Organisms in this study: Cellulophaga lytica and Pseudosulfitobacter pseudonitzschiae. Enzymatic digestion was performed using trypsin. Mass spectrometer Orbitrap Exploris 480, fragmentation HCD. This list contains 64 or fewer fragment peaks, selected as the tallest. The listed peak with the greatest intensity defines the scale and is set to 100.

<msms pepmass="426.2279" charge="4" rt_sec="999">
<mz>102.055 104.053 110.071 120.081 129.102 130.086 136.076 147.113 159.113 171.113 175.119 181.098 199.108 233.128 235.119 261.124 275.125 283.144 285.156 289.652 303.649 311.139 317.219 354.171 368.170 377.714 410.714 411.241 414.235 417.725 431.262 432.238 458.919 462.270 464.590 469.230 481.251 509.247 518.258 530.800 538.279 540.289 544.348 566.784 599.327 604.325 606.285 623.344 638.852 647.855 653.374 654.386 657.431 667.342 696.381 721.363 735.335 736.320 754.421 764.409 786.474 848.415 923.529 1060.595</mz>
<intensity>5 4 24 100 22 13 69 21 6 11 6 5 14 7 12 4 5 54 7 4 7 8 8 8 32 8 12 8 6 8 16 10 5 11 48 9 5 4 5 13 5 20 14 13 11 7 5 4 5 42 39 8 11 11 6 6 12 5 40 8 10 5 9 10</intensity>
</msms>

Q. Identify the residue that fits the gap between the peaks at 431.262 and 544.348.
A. Observed 113.086, residue mass 113.084, matched to leucine or isoleucine (L/I).

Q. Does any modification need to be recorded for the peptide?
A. No, there is none to report.

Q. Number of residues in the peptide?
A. Its length is 14 residues.

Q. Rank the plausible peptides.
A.
  FYPPHHHEIINGLK	confident

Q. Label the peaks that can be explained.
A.
147.113 → y1
317.219 → y3
159.113 → y3²⁺
431.262 → y4
544.348 → y5
657.431 → y6
786.474 → y7
923.529 → y8
462.270 → y8²⁺
1060.595 → y9
530.800 → y9²⁺
599.327 → y10²⁺
647.855 → y11²⁺
432.238 → y11³⁺
696.381 → y12²⁺
464.590 → y12³⁺
311.139 → b2
129.102 → y1-H2O
130.086 → y1-NH3
414.235 → y4-NH3
638.852 → y11-H2O²⁺
283.144 → a2
171.113 → internal GL
233.128 → internal YP-CO
235.119 → internal PH
261.124 → internal YP
275.125 → internal HH
285.156 → internal ING
469.230 → internal PPHH
735.335 → internal PPHHHE
102.055 → imm(E)
110.071 → imm(H)
120.081 → imm(F)
136.076 → imm(Y)

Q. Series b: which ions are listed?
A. b2.

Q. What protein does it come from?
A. Alpha/beta hydrolase fold protein (Celly_1940, F0RD61, Cellulophaga lytica), residues 115 to 128.

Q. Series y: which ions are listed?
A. y1, y3, y4, y5, y6, y7, y8, y9, y10, y11 and y12.

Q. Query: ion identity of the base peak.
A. Peak m/z 120.081 -> imm(F): the immonium ion of phenylalanine.